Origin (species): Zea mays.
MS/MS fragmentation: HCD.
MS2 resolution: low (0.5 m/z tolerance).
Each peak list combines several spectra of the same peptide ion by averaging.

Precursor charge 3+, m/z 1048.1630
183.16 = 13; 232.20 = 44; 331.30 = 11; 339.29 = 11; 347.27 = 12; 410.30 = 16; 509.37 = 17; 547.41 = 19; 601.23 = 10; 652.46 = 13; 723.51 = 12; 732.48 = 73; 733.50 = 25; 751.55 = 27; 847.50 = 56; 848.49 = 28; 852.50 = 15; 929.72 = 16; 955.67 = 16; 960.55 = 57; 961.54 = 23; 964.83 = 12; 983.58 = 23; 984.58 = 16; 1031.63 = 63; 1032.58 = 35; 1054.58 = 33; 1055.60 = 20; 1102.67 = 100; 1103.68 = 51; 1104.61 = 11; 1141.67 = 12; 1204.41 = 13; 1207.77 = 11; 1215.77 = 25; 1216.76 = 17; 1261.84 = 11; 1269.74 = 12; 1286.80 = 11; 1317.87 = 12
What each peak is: 232.20 [y2], 347.27 [y3], 547.41 [y5], 732.48 [y7], 847.50 [y8], 960.55 [y9], 1031.63 [y10], 1102.67 [y11], 1215.77 [y12], 1286.80 [y13], 652.46 [b6], 751.55 [b7], 852.50 [b8], 983.58 [b9], 1054.58 [b10], 1141.67 [b11], 1269.74 [b12], 964.83 [b18(2+)], 723.51 [a7], 955.67 [b18-18(2+) or a9], 848.49 [y8 13C], 961.54 [y9 13C], 984.58 [b9 13C], 1032.58 [y10 13C], 1055.60 [b10 13C], 1103.68 [y11 13C], 1216.76 [y12 13C]
Assignment: SRGFGFVTMASQDELDDAIAALDGQSLDGR (confidence 99%)
Formula: C132H208N38O49S | Share of listed intensity explained: 82% | Order not shown by the fragments: S1-F6, D13-D17, G24-Q25, S26-L27, G29-R30